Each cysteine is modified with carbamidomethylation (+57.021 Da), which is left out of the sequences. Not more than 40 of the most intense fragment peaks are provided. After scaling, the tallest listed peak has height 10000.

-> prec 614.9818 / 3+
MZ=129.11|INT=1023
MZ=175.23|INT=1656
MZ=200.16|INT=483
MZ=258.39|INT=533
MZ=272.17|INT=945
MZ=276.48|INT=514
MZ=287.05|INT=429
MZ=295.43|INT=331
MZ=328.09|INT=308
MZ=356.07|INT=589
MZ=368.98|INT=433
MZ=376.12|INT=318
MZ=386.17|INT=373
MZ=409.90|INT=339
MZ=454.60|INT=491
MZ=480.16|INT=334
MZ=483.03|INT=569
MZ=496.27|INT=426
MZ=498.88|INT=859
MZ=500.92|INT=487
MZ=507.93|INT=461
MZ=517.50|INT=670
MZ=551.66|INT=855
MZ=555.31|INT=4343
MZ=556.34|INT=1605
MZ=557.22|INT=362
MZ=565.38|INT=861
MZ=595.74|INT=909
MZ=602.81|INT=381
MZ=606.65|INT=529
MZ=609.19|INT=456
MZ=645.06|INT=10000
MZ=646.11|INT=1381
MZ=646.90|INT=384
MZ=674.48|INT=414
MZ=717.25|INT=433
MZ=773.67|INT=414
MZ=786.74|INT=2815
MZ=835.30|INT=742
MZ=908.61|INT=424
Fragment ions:
a1 129.11
y1 175.23
y3++ 200.16
b2 272.17
y8++ 454.60
y4 496.27
b5 555.31
b5 isotope 556.34
y11++ 645.06
b12++ 674.48
y14++ 786.74
Putative peptide: RN[+0.9840]PADPQRIPSNPSHR
How sure: 0.85
Runners-up: none in contention
Modifications: deamidation on N2; Backbone bonds with an ion: 6 of 15; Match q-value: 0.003; Protein match: EGF-containing fibulin-like extracellular matrix protein 1 (EFEMP1, Q12805)

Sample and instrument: The biological source of the sample is Homo sapiens. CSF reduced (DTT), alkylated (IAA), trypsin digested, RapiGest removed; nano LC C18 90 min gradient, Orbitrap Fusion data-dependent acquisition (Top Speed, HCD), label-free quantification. Recorded for this sample: material: cerebrospinal fluid; time: first demyelinating attack. Enzyme: trypsin. The instrument in this experiment was Orbitrap Fusion. Fragment m/z values are accurate only to about 0.5.